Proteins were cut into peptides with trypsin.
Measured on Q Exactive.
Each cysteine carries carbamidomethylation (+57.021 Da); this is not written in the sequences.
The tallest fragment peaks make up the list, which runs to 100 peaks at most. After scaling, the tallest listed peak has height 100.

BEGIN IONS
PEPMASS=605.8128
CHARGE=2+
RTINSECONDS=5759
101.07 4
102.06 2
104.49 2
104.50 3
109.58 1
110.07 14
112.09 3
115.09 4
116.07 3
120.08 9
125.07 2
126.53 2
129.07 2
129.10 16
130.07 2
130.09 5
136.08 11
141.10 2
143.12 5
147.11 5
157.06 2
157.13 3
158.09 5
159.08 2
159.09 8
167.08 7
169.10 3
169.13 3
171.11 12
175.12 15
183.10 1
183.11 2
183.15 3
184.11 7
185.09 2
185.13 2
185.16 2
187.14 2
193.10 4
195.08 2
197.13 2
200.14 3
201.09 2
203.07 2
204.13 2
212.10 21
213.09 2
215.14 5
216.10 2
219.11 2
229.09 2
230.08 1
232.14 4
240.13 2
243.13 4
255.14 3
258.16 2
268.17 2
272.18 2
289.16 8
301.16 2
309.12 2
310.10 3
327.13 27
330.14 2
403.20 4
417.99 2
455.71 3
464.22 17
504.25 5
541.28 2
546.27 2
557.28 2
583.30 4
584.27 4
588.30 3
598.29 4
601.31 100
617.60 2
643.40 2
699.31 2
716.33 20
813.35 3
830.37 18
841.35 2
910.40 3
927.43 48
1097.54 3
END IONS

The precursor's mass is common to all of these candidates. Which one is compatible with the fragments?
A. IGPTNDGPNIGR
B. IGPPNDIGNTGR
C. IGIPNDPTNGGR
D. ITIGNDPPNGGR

C; IGIPNDPTNGGR.

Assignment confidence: 99%
Peak assignments: 112.09 -> R-NH3 immonium | 143.12 -> a2 | 158.09 -> y1-NH3 | 171.11 -> b2 | 175.12 -> y1 | 184.11 -> internal-PN-CO | 185.09 -> internal-DP-CO | 212.10 -> internal-PN | 213.09 -> internal-DP | 216.10 -> internal-TN | 229.09 -> internal-NGG | 230.08 -> internal-ND | 232.14 -> y2 | 268.17 -> internal-GIP | 289.16 -> y3 | 301.16 -> y6++ | 327.13 -> internal-PND | 330.14 -> internal-TNGG | 403.20 -> y4 | 455.71 -> y9-NH3++ | 464.22 -> y9++ | 504.25 -> y5 | 583.30 -> y6-H2O | 584.27 -> y6-NH3 | 601.31 -> y6 | 699.31 -> y7-NH3 | 716.33 -> y7 | 813.35 -> y8-NH3 | 830.37 -> y8 | 910.40 -> y9-NH3 | 927.43 -> y9 | 1097.54 -> y11